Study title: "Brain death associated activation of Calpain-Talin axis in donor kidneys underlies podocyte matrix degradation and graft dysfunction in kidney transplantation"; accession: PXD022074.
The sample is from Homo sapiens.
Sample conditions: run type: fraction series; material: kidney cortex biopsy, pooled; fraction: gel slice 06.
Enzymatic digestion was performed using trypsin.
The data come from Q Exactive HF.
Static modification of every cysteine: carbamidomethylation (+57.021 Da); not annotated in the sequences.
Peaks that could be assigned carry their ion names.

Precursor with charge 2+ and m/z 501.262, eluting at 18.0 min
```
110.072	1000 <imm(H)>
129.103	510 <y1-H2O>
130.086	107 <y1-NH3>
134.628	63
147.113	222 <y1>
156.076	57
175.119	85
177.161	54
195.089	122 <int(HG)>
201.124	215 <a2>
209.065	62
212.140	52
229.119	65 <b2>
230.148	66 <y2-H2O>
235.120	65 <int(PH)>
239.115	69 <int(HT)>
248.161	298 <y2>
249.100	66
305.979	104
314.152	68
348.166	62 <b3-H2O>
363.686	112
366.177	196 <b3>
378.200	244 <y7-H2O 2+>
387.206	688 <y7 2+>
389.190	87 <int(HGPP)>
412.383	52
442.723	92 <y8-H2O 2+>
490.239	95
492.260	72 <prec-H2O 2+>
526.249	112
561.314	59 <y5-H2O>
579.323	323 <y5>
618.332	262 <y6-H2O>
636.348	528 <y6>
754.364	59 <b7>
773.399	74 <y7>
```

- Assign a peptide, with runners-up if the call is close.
  VEHGPPHTK (99%)